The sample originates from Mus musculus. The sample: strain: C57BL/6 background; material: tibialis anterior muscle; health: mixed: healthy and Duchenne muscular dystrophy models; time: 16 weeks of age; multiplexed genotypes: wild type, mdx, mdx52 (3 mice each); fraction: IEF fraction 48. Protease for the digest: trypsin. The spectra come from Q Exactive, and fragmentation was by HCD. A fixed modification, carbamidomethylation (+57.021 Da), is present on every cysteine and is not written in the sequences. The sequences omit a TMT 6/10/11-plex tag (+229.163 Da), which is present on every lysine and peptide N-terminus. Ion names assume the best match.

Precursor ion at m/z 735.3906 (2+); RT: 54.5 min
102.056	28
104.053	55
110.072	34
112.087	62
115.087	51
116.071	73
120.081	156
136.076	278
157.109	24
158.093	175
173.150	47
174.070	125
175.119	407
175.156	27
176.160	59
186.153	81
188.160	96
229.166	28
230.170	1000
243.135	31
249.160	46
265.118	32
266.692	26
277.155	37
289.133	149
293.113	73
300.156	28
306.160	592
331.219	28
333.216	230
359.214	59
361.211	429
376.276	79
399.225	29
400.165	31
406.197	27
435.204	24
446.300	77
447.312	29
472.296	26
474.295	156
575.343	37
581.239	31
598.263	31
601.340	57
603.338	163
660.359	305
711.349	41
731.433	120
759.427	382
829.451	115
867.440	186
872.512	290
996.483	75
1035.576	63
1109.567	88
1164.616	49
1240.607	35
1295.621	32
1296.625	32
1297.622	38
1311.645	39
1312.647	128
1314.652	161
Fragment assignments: 175.119 -> y1 +R, 306.160 -> y2 +M, 435.204 -> y3 +E, 598.263 -> y4 +Y, 711.349 -> y5 +L, 867.440 -> y7 +GV, 996.483 -> y8 +E, 1109.567 -> y9 +I, 361.211 -> b1 +M, 474.295 -> b2 +I, 603.338 -> b3 +E, 660.359 -> b4 +G, 759.427 -> b5 +V, 872.512 -> b6 +L, 1035.576 -> b7 +Y, 1164.616 -> b8 +E, 157.109 -> y1-H2O, 158.093 -> y1-NH3, 289.133 -> y2-NH3, 581.239 -> y4-NH3, 333.216 -> a1, 446.300 -> a2, 575.343 -> a3, 731.433 -> a5, 243.135 -> internal-IE, 249.160 -> internal-LY-CO, 265.118 -> internal-YE-CO, 277.155 -> internal-LY, 293.113 -> internal-YE, 300.156 -> internal-IEG, 399.225 -> internal-IEGV, 406.197 -> internal-LYE, 102.056 -> imm E, 104.053 -> imm M, 112.087 -> imm R-NH3, 136.076 -> imm Y, 230.170 -> intact tag
Potential peptides:
1. MIEGVLYEMR, 0.99
PTMs: only the fixed ones
Molecular formula: C62[13C]4H109N14[15N]O18S2
Theoretical neutral mass: 1468.7621 Da
Precursor error: +3.1 ppm
Backbone bonds with an ion: 9 of 9
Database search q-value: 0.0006
Protein's organism: Mus musculus
Observed mass: 1468.767 Da
Stretches of unproven order: none